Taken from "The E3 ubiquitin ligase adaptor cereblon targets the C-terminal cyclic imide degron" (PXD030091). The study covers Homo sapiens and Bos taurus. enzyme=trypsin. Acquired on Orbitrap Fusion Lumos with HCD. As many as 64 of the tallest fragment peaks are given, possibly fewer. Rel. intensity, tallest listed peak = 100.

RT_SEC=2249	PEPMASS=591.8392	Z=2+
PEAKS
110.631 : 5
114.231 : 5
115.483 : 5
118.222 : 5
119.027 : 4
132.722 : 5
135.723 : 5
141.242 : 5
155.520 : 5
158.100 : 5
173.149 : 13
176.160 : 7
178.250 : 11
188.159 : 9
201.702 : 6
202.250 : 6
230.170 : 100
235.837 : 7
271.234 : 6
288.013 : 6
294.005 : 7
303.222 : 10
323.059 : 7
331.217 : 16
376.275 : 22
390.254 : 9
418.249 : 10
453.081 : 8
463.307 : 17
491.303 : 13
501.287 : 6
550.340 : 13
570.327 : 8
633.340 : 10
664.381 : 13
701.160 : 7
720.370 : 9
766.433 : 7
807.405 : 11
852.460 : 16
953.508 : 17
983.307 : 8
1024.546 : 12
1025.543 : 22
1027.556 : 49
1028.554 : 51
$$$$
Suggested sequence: (+229.16)-TSTNSSK(+229.16)
Confidence: near certain, 99%
PTMs: a TMT 6/10/11-plex tag on the N-terminus and a TMT 6/10/11-plex tag on K7; Protein match: Nucleosome-remodeling factor subunit BPTF (BPTF, Q12830); Taxon: Homo sapiens; Neutral mass: 1181.664 Da; Order not shown by the fragments: none
Peak assignments:
376.275	y1
463.307	y2
550.340	y3
664.381	y4
852.460	y6
331.217	b1
418.249	b2
633.340	b4
720.370	b5
807.405	b6
501.287	b3-H2O
303.222	a1
390.254	a2
491.303	a3
230.170	cleaved tag